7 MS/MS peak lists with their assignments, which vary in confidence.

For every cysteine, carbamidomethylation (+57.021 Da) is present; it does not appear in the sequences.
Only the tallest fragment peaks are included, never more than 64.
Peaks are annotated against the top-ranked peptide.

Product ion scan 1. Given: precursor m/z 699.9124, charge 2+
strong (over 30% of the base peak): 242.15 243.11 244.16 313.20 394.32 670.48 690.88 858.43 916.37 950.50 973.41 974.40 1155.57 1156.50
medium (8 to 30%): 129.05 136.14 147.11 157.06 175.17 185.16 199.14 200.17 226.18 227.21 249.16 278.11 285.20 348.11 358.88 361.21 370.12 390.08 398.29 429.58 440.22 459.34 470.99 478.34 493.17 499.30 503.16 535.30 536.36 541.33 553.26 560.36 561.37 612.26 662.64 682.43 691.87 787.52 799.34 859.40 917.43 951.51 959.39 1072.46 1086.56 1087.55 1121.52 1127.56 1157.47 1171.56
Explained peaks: 129.05 -> y1-18; 147.11 -> y1; 226.18 -> y2-18; 244.16 -> y2; 285.20 -> b2-17; 394.32 -> b7(2+); 478.34 -> b9(2+); 541.33 -> y5; 612.26 -> y6; 690.88 -> prec-18(2+); 787.52 -> b7; 858.43 -> b8; 859.40 -> b8 13C; 950.50 -> y10; 951.51 -> y10 13C; 1127.56 -> a11; 1155.57 -> b11
Plausible peptides:
#1 K(me3)MFPGLAAPSLPK (30%)

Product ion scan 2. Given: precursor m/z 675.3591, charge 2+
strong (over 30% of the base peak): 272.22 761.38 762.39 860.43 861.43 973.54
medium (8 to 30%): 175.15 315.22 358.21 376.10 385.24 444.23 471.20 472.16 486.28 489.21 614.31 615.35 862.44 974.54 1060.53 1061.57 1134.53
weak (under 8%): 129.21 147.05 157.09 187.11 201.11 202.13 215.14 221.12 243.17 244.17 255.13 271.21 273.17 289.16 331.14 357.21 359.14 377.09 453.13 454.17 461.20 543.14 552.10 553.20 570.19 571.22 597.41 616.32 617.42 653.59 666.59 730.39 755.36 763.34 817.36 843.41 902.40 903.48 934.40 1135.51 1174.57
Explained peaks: 147.05 -> a2; 175.15 -> y1 or b2; 255.13 -> y2-17; 271.21 -> b3-18; 272.22 -> y2; 289.16 -> b3; 358.21 -> b4-18; 376.10 -> b4; 377.09 -> b4 13C; 385.24 -> y3; 461.20 -> a5; 471.20 -> b5-18; 486.28 -> y4; 489.21 -> b5; 570.19 -> b6-18; 571.22 -> b6-17; 597.41 -> y5-18; 615.35 -> y5; 616.32 -> y5 13C; 762.39 -> y6; 763.34 -> y6 13C; 843.41 -> y7-18; 861.43 -> y7; 862.44 -> y7 13C; 974.54 -> y8; 1060.53 -> b10-18; 1061.57 -> y9
Plausible peptides:
#1 SSNSLVFQ(deam)TLPR (65%)
#2 SSNSLVFQTLPR selected as M+1 (30%)

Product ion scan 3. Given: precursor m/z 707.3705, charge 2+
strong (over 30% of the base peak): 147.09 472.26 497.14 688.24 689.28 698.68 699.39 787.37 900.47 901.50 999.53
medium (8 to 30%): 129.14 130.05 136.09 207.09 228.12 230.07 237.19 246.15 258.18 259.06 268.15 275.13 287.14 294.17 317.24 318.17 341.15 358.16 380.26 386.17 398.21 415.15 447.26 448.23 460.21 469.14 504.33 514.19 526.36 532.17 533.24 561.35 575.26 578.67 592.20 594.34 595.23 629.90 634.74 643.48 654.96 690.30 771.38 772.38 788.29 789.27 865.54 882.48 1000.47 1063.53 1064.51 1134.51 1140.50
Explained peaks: 129.14 -> b2 or y1-18; 147.09 -> y1; 275.13 -> y2; 386.17 -> y3-17; 415.15 -> b5; 460.21 -> y4; 497.14 -> b6-17; 514.19 -> b6; 575.26 -> y5; 643.48 -> y12(2+); 688.24 -> y6; 698.68 -> prec-18(2+); 787.37 -> y7; 788.29 -> y7 13C; 882.48 -> y8-18; 900.47 -> y8; 901.50 -> y8 13C; 999.53 -> y9; 1000.47 -> y9 13C
Plausible peptides:
#1 GAGN(deam)NVLVIDGQQK (75%)
#2 GAGNN(deam)VLVIDGQQK (20%)

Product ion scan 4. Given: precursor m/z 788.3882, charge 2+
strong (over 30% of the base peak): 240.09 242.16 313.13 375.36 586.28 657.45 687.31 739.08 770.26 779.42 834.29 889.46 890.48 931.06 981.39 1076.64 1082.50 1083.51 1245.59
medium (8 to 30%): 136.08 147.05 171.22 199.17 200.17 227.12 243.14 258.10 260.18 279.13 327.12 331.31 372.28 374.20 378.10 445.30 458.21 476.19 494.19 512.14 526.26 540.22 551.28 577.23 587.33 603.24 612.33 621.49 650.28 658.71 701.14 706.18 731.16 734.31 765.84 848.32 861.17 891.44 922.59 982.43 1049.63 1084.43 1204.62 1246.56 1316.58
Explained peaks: 136.08 -> Imm-Y; 147.05 -> y1; 242.16 -> y2-18 or b3-18; 260.18 -> y2 or b3; 313.13 -> b4-18; 374.20 -> y3; 476.19 -> b5-18; 494.19 -> b5; 577.23 -> b6-18; 586.28 -> y5; 587.33 -> y5 13C; 687.31 -> y6; 779.42 -> prec-18(2+); 834.29 -> y7; 889.46 -> b8; 981.39 -> y8; 982.43 -> y8 13C; 1082.50 -> y9; 1083.51 -> y9 13C; 1245.59 -> y10; 1246.56 -> y10 13C; 1316.58 -> y11 or b12
Plausible peptides:
#1 TGTAYTFFTPN(deam)NIK (50%)
#2 TGTAYTFFTPNN(deam)IK (25%)

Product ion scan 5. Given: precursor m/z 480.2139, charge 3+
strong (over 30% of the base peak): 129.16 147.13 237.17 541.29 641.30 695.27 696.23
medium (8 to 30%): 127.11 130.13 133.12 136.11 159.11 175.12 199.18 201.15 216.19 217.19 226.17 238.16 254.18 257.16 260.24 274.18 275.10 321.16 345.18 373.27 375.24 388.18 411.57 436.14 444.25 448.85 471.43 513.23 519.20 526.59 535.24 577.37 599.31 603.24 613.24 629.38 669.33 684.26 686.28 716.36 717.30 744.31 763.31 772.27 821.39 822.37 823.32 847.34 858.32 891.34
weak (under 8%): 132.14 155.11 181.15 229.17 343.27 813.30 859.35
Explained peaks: no ion series assigned
Plausible peptides: unassigned

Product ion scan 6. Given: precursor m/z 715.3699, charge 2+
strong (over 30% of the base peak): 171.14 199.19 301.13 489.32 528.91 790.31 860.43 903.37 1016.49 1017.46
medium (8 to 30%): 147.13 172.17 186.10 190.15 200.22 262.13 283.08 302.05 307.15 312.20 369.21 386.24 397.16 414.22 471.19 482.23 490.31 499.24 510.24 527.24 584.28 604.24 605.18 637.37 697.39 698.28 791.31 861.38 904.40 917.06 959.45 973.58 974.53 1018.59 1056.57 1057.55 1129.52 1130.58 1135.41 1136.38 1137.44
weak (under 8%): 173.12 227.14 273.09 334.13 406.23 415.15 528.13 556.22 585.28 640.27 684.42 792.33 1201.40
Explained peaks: 147.13 -> y1; 186.10 -> y2-18; 273.09 -> a3; 283.08 -> b3-18; 301.13 -> b3; 386.24 -> a4; 397.16 -> b4-17; 414.22 -> b4; 415.15 -> b4 13C; 471.19 -> y5-18; 489.32 -> y5; 490.31 -> y5 13C; 499.24 -> a5; 510.24 -> b5-17; 527.24 -> b5; 528.13 -> b5 13C; 556.22 -> y10-18(2+); 604.24 -> y6; 640.27 -> b6; 790.31 -> y7; 791.31 -> y7 13C; 903.37 -> y8; 904.40 -> y8 13C; 1016.49 -> y9; 1017.46 -> y9 13C; 1129.52 -> y10; 1130.58 -> y10 13C
Plausible peptides:
#1 N(deam)GQILLWDPSTGK (95%)
Theoretical neutral mass: 1428.7249 Da

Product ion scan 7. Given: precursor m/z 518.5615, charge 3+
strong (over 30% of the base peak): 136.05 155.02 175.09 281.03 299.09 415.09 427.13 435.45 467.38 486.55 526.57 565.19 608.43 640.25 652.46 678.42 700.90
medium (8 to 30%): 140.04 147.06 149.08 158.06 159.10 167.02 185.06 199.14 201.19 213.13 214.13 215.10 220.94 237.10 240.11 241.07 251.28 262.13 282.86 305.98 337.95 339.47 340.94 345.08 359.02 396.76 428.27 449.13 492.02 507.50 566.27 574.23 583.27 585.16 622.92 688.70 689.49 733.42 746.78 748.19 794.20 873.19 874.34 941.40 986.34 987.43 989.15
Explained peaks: 147.06 -> a2; 158.06 -> y1-17 or b2-17; 175.09 -> y1 or b2; 262.13 -> y2; 427.13 -> y11(3+); 565.19 -> y5; 583.27 -> y10(2+); 640.25 -> y11(2+); 733.42 -> y13(2+); 794.20 -> y7; 941.40 -> y8
Plausible peptides:
#1 SSVNSHM(ox)TQSTDSR selected as M+1 (98%)
Theoretical neutral mass: 1551.6583 Da

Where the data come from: The material is from Homo sapiens. Proteins were proteolysed with trypsin. The peptides were measured on Orbitrap Fusion Lumos. MS2 resolution: low (0.5 m/z tolerance).